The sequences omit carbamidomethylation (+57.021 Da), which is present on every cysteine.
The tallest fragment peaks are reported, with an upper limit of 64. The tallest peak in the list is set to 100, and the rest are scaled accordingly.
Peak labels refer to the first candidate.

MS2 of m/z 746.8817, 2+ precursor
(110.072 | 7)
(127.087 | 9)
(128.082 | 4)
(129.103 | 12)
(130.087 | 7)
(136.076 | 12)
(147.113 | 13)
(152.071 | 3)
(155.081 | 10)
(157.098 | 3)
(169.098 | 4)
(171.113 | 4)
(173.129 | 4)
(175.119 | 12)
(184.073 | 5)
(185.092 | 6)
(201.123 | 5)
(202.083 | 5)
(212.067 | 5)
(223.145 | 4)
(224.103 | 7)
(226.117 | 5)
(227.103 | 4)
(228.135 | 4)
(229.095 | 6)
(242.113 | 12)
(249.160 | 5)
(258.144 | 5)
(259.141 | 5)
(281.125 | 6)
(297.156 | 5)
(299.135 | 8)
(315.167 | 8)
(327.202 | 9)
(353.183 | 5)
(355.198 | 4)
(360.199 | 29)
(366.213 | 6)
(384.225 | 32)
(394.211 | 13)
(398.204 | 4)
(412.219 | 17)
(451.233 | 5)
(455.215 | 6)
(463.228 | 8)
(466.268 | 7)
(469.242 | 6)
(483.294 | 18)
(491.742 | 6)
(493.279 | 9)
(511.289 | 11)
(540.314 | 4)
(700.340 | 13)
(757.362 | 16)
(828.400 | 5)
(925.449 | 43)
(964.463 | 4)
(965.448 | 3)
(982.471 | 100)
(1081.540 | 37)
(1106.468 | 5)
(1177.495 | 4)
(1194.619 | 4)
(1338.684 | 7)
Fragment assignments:
127.087  a2
129.103  int. VG-CO
155.081  b2
157.098  int. VG
169.098  int. PA
171.113  int. GL
175.119  y1
185.092  int. PS
224.103  b3-H2O
226.117  int. GPA
242.113  b3
258.144  int. SGL
281.125  b4-H2O
297.156  int. AGPA
299.135  b4
327.202  int. GLVG
355.198  int. PSGL
360.199  y3
384.225  a5
394.211  b5-H2O
412.219  b5
451.233  int. PAGPAG
463.228  y10++
483.294  a6
491.742  y11++
493.279  b6-H2O
511.289  b6
700.340  y7
757.362  y8
828.400  y9
925.449  y10
964.463  y11-H2O
965.448  y11-NH3
982.471  y11
1081.540  y12
1194.619  y13
1338.684  y15
First choice: GPSGLVGPAGPAGDQGR
Assignment confidence: confident, 99%
Modifications: none
Elemental formula: C62H101N21O22
Calculated mass: 1491.7430 Da
Bond coverage: 11 of 16
Precursor neutral mass: 1491.749 Da
Order not fixed by the main ion series: G1-P2, P11-D14, Q15-G16

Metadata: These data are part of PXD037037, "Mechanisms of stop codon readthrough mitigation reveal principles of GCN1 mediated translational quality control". Species in the dataset: Caenorhabditis elegans and Homo sapiens. Digested with trypsin. The instrument in this experiment was Q Exactive HF; ions were fragmented by HCD.